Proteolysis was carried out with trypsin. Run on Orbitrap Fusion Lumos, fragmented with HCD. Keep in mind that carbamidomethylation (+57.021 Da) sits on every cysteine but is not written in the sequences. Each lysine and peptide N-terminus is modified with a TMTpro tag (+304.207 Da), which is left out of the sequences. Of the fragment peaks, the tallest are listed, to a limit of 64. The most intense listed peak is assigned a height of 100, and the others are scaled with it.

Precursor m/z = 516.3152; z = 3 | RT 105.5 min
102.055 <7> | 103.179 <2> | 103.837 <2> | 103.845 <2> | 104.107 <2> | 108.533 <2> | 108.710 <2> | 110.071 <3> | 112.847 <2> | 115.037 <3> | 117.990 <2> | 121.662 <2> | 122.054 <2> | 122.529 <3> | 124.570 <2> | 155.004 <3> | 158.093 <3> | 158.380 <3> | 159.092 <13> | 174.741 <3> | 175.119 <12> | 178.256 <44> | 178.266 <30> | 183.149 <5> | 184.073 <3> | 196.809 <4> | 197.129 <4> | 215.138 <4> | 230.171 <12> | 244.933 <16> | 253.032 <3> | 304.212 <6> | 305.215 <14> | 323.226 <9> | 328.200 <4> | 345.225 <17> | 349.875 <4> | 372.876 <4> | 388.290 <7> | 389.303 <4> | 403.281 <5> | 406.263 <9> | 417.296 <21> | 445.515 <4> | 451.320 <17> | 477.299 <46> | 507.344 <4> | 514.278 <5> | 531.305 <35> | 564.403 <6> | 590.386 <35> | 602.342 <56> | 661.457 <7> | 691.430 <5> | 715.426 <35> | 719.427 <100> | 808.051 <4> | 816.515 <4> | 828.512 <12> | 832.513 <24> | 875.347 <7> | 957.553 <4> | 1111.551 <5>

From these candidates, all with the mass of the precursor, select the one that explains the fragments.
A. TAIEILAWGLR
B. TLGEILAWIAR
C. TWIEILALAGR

TAIEILAWGLR, choice A.

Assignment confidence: 0.99
Identified fragments:
mz,ion
102.06,Imm-E
158.09,y1-NH3
159.09,Imm-W
175.12,y1
305.22,cleaved tag
328.20,y3-NH3
345.23,y3
406.26,b1
477.30,b2
514.28,y4-NH3
531.31,y4
590.39,b3
602.34,y5
691.43,a4
715.43,y6
719.43,b4
828.51,y7
832.51,b5
957.55,y8